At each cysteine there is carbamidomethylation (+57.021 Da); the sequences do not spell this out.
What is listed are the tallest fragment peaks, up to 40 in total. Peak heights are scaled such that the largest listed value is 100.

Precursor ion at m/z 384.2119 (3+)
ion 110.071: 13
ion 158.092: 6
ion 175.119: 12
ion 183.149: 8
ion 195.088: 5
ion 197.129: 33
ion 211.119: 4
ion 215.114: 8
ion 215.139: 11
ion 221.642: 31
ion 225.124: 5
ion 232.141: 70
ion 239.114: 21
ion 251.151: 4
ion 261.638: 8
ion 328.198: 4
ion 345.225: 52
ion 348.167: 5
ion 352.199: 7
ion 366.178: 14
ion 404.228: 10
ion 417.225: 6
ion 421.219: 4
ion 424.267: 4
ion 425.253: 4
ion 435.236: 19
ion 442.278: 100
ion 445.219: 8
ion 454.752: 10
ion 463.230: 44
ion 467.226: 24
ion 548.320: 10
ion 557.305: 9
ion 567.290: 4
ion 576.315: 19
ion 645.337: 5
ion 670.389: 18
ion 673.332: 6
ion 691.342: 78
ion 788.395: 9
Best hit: ELTHLDPLGR
Confidence in the match: confident, 99%
Modifications: none
Formula: C50H83N15O16
Calculated mass: 1149.6142 Da
Bond coverage: 8 of 9
Observed mass: 1149.614 Da
Order not fixed by the main ion series: E1-L2
Peak identities: y1 +R (175.119), y2 +G (232.141), y3 +L (345.225), y4 +P (442.278), y4^2 (221.642), y5 +D (557.305), y6 +L (670.389), y7^2 +H (404.228), y8^2 +T (454.752), y1-NH3 (158.092), y2-NH3 (215.114), y3-NH3 (328.198), y4-H2O (424.267), y4-NH3 (425.253), b2-H2O (225.124), b4-H2O (463.230), b5-H2O (576.315), b6-H2O (691.342), b7-H2O (788.395), a2 (215.139), TH-CO internal (211.119), TH internal (239.114), HL internal (251.151), LTH internal (352.199), HLD internal (366.178), THLD internal (467.226), Imm-H (110.071)

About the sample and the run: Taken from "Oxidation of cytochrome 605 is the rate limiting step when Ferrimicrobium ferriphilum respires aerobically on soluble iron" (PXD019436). The sample was sourced from Ferrimicrobium acidiphilum DSM 19497. The peptides come from proteins digested with trypsin. Mass spectrometer Orbitrap Fusion, fragmentation HCD.